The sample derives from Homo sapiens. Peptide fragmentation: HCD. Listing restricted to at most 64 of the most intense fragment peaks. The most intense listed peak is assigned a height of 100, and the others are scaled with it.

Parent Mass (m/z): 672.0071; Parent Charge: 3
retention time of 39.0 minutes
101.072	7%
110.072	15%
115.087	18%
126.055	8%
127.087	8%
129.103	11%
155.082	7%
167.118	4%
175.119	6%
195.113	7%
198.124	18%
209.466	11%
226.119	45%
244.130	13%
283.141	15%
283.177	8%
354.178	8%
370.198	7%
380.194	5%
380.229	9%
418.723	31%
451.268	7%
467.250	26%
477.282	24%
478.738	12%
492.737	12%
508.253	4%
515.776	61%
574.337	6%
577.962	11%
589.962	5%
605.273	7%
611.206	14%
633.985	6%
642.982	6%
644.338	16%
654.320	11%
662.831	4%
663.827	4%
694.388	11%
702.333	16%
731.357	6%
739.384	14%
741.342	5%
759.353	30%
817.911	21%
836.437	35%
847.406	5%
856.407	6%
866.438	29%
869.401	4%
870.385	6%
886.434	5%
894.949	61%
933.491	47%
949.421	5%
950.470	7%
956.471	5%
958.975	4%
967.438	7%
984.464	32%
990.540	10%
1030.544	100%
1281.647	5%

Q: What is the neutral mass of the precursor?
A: It is 2012.999 Da, since (m/z − 1.00728) × 3 gives that value.

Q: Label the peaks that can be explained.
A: y_10 1030.544 | y_10 2+ 515.776 | y_18 2+ 894.949 | y_9 933.491 | b_2 226.119 | y_8 836.437 | b_10 984.464 | y_8 2+ 418.723 | y_17 2+ 866.438 | y_9 2+ 467.250 | y_16 2+ 817.911 | a_2 198.124 | b_3 283.141 | imm. H 110.072 | y_7 739.384 | b_10 2+ 492.737 | y_17 3+ 577.962 | internal-GP-CO 127.087 | internal-PQQ 354.178 | internal-PP 195.113 | y_19-NH3 2+ 950.470 | b_10-NH3 967.438 | internal-GP 155.082 | y_7 2+ 370.198 | imm. Q 101.072 | b_9 847.406 | y_13 1281.647 | y_18-NH3 2+ 886.434 | a_10 956.471 | b_4 380.194 | internal-PP-CO 167.118 | y_19 2+ 958.975 | internal-PPQQG 508.253

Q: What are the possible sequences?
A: PQGPPQQGGHPPPPQGRPQG 99%